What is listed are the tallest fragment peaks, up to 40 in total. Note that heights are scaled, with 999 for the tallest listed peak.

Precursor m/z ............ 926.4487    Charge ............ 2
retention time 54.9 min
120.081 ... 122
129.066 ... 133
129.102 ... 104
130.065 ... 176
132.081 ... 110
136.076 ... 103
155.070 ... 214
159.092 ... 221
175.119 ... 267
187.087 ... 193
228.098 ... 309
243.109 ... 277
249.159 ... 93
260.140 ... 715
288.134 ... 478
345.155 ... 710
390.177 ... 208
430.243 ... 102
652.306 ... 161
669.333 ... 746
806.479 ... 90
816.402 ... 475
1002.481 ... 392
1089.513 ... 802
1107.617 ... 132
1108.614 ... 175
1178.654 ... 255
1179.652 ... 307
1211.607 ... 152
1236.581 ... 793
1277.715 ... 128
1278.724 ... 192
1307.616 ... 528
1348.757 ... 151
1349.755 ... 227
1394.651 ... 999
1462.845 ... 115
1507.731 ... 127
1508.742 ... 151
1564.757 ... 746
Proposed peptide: TWGLSAFSWFPYYAR, secure
Mods: none
Formula: C93H118N20O21
Calculated mass: 1850.8780 Da
Share of listed intensity explained: 69%
Backbone bonds with an ion: 10 of 14
Protein match: Lactadherin (MFGE8, Q95114)
Neutral mass: 1850.883 Da
Order taken from the database: T1-W2, P11-A14
Identified fragments:
120.081 imm. F
136.076 imm. Y
159.092 imm. W
175.119 y1
260.140 a2
288.134 b2
345.155 b3
652.306 y5-NH3
669.333 y5
816.402 y6
1002.481 y7
1089.513 y8
1236.581 y9
1307.616 y10
1394.651 y11
1507.731 y12
1508.742 y12 iso1
1564.757 y13
Probably mixed in: NQFLAVASSLFVASQLR, 2+, precursor 926.01. Ions: b2 243.109, b3 390.177, y10 1107.617, y11 1178.654, y12 1277.715, y13 1348.757

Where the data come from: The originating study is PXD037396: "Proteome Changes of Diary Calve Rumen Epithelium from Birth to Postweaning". Organism: Bos taurus. Conditions of this sample: strain: Holstein; material: rumen epithelium. For digestion, trypsin was used. Fragment spectra were generated by HCD and measured on Q Exactive HF.